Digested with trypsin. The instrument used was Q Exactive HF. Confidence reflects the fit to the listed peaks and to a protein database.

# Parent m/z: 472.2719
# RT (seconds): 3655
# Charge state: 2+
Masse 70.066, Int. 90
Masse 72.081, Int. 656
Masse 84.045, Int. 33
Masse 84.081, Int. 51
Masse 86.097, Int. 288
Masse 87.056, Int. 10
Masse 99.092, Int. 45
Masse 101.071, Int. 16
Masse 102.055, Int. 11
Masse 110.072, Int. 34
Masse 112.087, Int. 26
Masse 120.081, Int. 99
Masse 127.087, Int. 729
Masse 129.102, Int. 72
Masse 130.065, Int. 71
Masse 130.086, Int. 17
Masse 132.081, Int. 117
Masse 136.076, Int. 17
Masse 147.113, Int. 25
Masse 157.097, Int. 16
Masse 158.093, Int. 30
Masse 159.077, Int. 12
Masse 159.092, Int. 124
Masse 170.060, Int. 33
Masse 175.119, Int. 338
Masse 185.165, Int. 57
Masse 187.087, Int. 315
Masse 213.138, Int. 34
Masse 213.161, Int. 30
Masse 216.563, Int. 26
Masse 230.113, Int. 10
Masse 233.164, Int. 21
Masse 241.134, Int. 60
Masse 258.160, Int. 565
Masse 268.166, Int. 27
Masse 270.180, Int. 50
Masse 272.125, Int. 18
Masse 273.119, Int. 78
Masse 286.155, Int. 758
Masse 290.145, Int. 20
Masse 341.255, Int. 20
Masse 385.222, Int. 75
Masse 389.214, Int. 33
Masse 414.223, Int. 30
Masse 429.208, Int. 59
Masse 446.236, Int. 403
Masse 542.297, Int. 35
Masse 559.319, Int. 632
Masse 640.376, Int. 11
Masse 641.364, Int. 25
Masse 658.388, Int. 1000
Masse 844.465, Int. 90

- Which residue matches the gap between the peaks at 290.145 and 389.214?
  A difference of 99.069 is observed; it matches valine (V), residue mass 99.068.

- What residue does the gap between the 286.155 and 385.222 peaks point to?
  They sit 99.067 apart, and that matches valine (V) (residue mass 99.068).

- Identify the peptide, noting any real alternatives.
  VWVIGVDR (firm, 99%)

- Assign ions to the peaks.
  - imm V, 72.081
- imm L/I, 86.097
- imm R-NH3, 112.087
- internal-GV-CO, 129.102
- internal-GV, 157.097
- y(1)-NH3+, 158.093
- imm W, 159.092
- y(1)+, 175.119
- internal-VI-CO, 185.165
- internal-VI, 213.161
- a(2)+, 258.160
- internal-VIG, 270.180
- internal-GVD, 272.125
- y(2)-NH3+, 273.119
- b(2)+, 286.155
- y(2)+, 290.145
- b(3)+, 385.222
- y(3)+, 389.214
- y(7)-NH3++, 414.223
- y(4)-NH3+, 429.208
- y(4)+, 446.236
- y(5)-NH3+, 542.297
- y(5)+, 559.319
- y(6)-H2O+, 640.376
- y(6)-NH3+, 641.364
- y(6)+, 658.388
- y(7)+, 844.465